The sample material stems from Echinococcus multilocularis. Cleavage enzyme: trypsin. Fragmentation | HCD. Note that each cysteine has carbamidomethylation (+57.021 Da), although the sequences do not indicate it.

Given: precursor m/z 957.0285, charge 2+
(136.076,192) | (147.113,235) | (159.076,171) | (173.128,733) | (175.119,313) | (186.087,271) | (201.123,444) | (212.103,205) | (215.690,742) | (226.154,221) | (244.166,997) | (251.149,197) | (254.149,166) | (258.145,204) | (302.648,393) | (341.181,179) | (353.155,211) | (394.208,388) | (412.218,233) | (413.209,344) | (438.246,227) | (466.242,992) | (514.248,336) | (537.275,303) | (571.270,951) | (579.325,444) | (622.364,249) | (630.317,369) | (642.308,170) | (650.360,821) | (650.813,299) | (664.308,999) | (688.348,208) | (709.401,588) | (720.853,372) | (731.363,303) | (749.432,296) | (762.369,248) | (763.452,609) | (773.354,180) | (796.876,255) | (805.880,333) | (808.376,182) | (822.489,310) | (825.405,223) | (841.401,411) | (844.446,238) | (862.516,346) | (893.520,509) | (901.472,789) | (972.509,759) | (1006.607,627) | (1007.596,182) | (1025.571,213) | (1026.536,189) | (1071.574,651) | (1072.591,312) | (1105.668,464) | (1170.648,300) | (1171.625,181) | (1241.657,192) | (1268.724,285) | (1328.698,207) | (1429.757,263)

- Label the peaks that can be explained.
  {"y1": 147.113, "y2": 244.166, "y7": 709.401, "y8": 822.489, "y9": 893.520, "y10": 1006.607, "y11": 1105.668, "y12": 1268.724, "b2": 201.123, "b3": 258.145, "b8": 808.376, "y2-H2O": 226.154, "b4-H2O": 341.181, "b5-H2O": 412.218, "a2": 173.128, "int(GSAH)": 353.155, "imm. Y": 136.076}

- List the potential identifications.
  SIGTATNYVLAIGSAHIPK
Chance of being right: 99%

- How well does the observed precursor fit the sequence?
  m/z calculated: 957.0282. Resulting error: +0.3 ppm.

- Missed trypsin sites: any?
  It has none.

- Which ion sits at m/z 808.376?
  The ion b8 accounts for m/z 808.376: the first 8 residues (SIGTATNY), charge 1+.

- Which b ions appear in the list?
  b2, b3 and b8.